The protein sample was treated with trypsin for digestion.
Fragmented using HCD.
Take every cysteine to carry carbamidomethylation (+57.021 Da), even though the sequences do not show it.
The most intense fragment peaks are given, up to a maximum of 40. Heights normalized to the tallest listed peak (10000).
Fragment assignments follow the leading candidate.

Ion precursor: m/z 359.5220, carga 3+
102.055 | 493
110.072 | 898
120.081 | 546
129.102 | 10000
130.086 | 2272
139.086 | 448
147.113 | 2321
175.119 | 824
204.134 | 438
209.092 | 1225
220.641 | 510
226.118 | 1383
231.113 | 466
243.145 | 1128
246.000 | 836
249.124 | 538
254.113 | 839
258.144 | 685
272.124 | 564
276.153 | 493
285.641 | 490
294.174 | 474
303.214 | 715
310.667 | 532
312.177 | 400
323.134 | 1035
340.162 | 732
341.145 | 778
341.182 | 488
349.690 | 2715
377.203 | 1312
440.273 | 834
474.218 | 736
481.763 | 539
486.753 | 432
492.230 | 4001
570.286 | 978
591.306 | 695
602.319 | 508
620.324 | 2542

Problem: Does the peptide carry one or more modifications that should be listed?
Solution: No modifications to list.

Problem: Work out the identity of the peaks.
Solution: imm E 102.055; y1-H2O 129.102; y1-NH3 130.086; y1 147.113; b2-NH3 226.118; b2 243.145; y2-H2O 258.144; y2 276.153; y5²⁺ 310.667; b3-H2O 340.162; b3-NH3 341.145; y3 377.203; y4-H2O 474.218; y8²⁺ 481.763; y4 492.230; y5-H2O 602.319; y5 620.324

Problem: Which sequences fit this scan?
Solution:
#1 NKDVKDTEK, probability 99%

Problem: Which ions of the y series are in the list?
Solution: y1, y2, y3, y4, y5 and y8.

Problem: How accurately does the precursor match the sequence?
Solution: The deviation from the calculated m/z of 359.5243 is -6.3 ppm.

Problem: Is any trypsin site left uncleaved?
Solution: 2: after K2 and K5.

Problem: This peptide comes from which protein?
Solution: Structural maintenance of chromosomes protein 4 (SMC4, Q9NTJ3), residues 366 to 374.